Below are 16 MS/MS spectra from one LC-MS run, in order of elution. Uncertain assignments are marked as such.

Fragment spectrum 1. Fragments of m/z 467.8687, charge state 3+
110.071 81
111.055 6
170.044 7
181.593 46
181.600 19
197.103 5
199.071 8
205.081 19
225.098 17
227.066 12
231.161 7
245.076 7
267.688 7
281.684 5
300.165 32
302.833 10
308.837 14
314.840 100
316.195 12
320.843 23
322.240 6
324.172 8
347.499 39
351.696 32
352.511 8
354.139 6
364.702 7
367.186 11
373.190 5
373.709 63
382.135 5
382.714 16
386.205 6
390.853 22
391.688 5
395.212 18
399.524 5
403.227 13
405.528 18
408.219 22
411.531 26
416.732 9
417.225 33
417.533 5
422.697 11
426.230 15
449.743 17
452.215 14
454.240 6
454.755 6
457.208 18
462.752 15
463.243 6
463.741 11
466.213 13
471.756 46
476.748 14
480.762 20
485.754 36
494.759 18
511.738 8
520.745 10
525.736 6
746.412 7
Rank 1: no confident match

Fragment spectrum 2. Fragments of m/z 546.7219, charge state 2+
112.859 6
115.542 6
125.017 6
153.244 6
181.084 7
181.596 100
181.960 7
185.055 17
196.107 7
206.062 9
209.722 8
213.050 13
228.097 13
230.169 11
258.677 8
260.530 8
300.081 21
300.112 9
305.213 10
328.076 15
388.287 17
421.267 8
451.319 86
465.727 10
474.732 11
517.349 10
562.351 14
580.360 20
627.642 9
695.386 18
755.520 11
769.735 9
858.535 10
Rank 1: unknown

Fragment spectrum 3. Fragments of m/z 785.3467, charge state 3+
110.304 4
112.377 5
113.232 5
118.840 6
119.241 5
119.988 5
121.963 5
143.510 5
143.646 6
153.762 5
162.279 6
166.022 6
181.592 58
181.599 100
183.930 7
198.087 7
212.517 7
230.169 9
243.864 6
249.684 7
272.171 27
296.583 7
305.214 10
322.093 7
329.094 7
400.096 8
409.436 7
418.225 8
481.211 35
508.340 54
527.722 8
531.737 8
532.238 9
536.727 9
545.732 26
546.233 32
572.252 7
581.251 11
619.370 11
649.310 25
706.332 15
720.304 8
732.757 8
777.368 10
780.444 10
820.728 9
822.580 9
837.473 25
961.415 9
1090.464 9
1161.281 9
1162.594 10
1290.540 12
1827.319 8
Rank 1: (+304.21)-DNDGAS(+79.97)DEAEEGGSQGK(+304.21) (confidence 99%)
Mass error: -0.9 ppm
Bonds covered: 5 of 16
Species: Mus musculus
Marked peaks:
tag ion: 305.214
y2: 508.340
y3-NH3: 619.370
b3: 649.310
b4: 706.332
b5: 777.368
y6: 837.473
b7-H3PO4: 961.415
b8-H3PO4: 1090.464
b10-H3PO4: 1290.540

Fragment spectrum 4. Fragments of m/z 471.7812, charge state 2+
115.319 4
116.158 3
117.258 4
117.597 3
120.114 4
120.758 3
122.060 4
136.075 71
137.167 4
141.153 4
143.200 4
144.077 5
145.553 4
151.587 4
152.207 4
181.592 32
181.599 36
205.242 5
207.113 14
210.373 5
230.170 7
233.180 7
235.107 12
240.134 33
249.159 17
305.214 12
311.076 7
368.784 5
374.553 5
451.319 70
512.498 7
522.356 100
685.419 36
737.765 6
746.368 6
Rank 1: no peptide assigned

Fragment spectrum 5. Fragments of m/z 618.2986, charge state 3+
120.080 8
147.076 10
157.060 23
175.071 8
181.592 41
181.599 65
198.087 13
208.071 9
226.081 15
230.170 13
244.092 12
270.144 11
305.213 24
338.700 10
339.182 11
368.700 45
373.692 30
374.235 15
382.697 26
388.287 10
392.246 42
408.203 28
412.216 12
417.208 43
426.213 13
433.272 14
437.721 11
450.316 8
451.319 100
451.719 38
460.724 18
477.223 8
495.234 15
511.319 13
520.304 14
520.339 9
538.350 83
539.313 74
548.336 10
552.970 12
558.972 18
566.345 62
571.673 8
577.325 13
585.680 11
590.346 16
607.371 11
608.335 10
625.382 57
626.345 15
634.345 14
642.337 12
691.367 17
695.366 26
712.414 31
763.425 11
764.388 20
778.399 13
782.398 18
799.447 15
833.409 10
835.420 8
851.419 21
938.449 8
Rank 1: (+304.21)-GASGGGSGGDS(+79.97)LDK(+304.21) (confidence 85%)
Mass error: -6.5 ppm
Bonds covered: 9 of 13
Species: Mus musculus
Marked peaks:
tag ion: 305.213
b2: 433.272
y1: 451.319
b3: 520.304
y2-H2O: 548.336
y2: 566.345
b4: 577.325
b5: 634.345
b6: 691.367
b7: 778.399
b8: 835.420
Further peaks fit a co-eluting peptide: (+304.21)-SFSS(+79.97)SSSSSSSK(+304.21)/3 at m/z 618.30, with y2 538.350, b2 539.313, y3 625.382, b3 626.345, y4 712.414, y5 799.447

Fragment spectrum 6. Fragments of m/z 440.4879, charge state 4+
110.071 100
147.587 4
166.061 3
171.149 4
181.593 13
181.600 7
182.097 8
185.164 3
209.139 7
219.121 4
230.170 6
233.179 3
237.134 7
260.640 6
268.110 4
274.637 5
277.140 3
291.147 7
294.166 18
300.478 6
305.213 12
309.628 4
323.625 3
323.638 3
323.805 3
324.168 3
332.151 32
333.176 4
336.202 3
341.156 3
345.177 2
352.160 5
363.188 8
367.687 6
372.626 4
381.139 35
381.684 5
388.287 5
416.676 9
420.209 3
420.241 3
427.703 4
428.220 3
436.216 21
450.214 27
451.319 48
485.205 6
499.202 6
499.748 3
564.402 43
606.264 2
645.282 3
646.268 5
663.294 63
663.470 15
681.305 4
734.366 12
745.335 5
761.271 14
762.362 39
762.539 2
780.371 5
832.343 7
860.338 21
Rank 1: unidentified

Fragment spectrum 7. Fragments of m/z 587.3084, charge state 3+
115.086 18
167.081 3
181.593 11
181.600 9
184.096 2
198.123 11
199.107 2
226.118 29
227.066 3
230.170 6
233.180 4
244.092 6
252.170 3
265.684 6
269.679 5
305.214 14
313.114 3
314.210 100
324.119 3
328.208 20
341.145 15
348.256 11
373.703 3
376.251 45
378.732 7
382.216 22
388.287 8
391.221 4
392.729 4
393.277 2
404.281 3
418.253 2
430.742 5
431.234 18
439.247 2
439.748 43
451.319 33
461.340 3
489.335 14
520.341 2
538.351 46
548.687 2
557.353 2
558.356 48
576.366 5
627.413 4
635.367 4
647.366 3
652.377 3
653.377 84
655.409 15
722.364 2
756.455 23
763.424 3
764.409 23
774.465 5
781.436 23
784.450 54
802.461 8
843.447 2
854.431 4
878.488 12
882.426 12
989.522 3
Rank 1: not identified

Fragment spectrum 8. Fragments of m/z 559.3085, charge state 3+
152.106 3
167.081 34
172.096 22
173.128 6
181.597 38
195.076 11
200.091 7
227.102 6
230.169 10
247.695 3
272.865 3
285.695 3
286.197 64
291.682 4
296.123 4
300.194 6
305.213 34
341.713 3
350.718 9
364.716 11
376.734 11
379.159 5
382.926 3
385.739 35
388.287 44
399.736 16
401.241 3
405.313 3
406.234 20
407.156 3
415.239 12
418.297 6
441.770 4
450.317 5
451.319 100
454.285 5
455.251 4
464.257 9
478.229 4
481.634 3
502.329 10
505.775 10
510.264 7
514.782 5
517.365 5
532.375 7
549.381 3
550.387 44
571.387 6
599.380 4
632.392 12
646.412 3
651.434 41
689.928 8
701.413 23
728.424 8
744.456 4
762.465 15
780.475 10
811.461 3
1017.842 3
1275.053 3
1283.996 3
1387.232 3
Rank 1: no peptide assigned

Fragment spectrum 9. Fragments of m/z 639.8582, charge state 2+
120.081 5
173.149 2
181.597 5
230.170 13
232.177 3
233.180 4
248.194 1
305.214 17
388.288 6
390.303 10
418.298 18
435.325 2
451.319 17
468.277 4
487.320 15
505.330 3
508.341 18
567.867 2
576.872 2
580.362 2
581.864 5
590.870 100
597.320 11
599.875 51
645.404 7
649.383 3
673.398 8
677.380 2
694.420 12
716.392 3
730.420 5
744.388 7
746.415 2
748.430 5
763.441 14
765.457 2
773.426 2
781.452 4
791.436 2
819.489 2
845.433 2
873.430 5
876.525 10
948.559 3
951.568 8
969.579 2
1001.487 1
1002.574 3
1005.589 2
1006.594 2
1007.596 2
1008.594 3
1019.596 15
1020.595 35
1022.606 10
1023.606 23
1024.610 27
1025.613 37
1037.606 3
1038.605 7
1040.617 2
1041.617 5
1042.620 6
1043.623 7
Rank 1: unknown

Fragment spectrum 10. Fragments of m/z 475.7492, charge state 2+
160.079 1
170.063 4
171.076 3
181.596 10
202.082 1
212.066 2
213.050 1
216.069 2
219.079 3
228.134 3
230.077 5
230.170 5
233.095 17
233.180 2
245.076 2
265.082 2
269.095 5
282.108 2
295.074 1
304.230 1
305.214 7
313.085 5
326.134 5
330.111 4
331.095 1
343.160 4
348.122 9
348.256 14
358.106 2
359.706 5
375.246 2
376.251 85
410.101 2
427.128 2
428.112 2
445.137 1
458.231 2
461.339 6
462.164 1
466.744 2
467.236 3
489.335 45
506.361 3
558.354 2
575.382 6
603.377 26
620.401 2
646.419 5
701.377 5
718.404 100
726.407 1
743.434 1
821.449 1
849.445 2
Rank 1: unknown

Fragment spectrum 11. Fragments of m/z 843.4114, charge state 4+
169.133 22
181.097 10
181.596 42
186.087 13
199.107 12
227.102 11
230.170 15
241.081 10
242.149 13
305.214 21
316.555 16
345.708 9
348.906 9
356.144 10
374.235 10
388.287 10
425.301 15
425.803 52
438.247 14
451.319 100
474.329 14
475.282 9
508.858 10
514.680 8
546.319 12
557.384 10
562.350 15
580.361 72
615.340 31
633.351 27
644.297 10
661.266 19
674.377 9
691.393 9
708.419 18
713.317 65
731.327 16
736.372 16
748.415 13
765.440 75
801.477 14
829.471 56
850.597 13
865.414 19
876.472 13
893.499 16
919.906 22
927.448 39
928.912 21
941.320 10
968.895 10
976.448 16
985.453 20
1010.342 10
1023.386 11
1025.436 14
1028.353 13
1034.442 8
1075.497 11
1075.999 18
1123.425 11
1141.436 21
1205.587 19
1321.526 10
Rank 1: (+304.21)-S(+79.97)TASPVPC(+57.02)EEQC(+57.02)HSLPTVLQGQEK(+304.21) (confidence 75%) / (+304.21)-ST(+79.97)ASPVPC(+57.02)EEQC(+57.02)HSLPTVLQGQEK(+304.21) (confidence 15%)
The doubt is over which residue is modified.
Species: Mus musculus
Marked peaks (first sequence):
PT-H2O internal: 181.097
QG internal: 186.087
PT internal: 199.107
LQ internal: 242.149
tag ion: 305.214
y3-H2O^2+: 345.708
y5-H2O^2+: 438.247
y1: 451.319
b2-H3PO4: 475.282
b3-H3PO4: 546.319
y2-H2O: 562.350
y2: 580.361
b4-H3PO4: 633.351
b3: 644.297
y3-NH3: 691.393
y3: 708.419
b4-H2O: 713.317
b4: 731.327
y4-NH3: 748.415
y4: 765.440
b6-H3PO4: 829.471
y5-NH3: 876.472
y5: 893.499
b6: 927.448
b14-H3PO4^2+: 928.912
b14-H2O^2+: 968.895
b15-H3PO4^2+: 985.453
b15-H2O^2+: 1025.436
b15^2+: 1034.442

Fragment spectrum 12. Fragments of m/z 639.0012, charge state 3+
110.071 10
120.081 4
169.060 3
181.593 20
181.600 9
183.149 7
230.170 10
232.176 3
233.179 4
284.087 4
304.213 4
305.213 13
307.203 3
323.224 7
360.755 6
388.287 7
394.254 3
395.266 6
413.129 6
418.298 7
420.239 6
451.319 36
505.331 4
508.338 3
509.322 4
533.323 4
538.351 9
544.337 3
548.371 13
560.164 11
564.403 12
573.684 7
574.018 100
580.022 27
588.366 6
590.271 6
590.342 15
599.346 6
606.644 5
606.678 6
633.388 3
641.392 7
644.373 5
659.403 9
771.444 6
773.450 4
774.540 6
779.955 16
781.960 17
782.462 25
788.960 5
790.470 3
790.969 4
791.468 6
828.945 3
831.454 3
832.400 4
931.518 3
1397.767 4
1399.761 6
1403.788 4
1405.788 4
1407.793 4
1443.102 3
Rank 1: no peptide assigned

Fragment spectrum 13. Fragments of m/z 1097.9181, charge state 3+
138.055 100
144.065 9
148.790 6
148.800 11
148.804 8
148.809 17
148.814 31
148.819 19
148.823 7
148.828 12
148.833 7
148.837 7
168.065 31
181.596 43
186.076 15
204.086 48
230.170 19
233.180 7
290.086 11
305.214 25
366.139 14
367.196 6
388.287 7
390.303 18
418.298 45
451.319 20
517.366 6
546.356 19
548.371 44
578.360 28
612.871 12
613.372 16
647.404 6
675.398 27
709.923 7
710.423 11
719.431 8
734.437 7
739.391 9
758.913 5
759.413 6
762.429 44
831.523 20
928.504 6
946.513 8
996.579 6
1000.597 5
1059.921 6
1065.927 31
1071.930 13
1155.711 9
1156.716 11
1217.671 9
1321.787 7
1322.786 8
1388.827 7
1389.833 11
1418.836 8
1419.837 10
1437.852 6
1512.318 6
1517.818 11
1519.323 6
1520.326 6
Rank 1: (+304.21)-LQESPSLSALSETQPPS(+79.97)PARPSVPK(+304.21) (confidence 99%)
Mass error: -2.5 ppm
Bonds covered: 11 of 24
Species: Mus musculus
Marked peaks:
tag ion: 305.214
a1: 390.303
b1: 418.298
y1: 451.319
b2: 546.356
y2: 548.371
y8^2+: 578.360
y9-H3PO4^2+: 612.871
y9-H3PO4^2+ isotope: 613.372
a3: 647.404
b3: 675.398
y11-H3PO4^2+: 709.923
y11-H3PO4^2+ isotope: 710.423
a4: 734.437
y11^2+: 758.913
y11^2+ isotope: 759.413
b4: 762.429
y5: 831.523
b6-H2O: 928.504
b6: 946.513
y8: 1155.711
y8 isotope: 1156.716
b9: 1217.671
y10-H3PO4: 1321.787
y10-H3PO4 isotope: 1322.786
y11-H3PO4: 1418.836
y11-H3PO4 isotope: 1419.837

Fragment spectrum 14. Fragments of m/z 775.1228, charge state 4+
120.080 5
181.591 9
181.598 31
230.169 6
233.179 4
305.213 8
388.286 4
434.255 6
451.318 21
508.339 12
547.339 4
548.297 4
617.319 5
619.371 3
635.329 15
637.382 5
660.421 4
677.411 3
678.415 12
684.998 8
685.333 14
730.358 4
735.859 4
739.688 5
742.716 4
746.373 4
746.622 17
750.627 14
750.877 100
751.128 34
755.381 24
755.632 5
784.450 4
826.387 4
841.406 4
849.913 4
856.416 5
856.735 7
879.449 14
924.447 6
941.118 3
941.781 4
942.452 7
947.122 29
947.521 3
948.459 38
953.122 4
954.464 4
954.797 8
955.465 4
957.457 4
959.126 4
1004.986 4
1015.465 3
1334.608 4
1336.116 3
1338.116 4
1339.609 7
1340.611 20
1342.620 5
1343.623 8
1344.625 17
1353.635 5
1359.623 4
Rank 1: unknown

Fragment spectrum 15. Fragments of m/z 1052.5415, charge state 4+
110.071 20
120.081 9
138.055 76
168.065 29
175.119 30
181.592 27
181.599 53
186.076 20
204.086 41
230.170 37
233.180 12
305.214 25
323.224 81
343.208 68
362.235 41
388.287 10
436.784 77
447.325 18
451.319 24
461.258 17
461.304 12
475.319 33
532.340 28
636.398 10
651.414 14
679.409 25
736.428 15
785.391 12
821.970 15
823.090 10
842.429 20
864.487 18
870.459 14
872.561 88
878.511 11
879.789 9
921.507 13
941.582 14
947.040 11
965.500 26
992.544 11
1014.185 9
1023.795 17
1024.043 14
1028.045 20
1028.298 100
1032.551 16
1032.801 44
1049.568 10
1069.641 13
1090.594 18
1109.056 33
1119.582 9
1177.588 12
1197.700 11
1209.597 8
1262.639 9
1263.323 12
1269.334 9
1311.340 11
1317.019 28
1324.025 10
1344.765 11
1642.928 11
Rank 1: not identified

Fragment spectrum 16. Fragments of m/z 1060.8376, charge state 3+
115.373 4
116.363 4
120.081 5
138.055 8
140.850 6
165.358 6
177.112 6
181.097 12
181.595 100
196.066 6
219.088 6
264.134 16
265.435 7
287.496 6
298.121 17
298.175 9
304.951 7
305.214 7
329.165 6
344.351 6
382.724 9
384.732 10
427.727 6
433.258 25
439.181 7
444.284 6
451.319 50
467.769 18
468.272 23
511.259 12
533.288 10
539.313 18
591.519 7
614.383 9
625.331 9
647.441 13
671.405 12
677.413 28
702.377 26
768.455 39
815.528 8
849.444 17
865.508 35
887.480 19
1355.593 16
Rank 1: (+304.21)-YAYFNGC(+57.02)SSPTAPLSPMS(+79.97)PPGYK(+304.21) (confidence 80%) / (+304.21)-YAYFNGC(+57.02)SSPTAPLS(+79.97)PMSPPGYK(+304.21) (confidence 15%)
The doubt is over which residue is modified.
Species: Mus musculus
Marked peaks (first sequence):
imm(F): 120.081
PLS internal: 298.175
tag ion: 305.214
y4^2+: 384.732
y5^2+: 433.258
y1: 451.319
y6-H3PO4^2+: 467.769
y7-H3PO4^2+: 533.288
b2: 539.313
y2: 614.383
y9-H3PO4^2+: 625.331
y3: 671.405
b3: 702.377
y4: 768.455
b4: 849.444
y5: 865.508

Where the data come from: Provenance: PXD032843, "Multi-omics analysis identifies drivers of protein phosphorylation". Source species: Mus musculus. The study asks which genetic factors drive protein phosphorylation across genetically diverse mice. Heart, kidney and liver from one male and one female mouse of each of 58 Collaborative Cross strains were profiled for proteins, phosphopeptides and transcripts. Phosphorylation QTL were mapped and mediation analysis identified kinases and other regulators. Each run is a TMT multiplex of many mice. Sample conditions: strain: Collaborative Cross strains (mixed in multiplex); material: heart; treatment: fasted 6 hours; extract: Fe-NTA phosphopeptide enrichment; multiplexed samples: male and female mice of 58 Collaborative Cross strains plus pooled reference. Enzyme: trypsin. How were the ions fragmented? By HCD.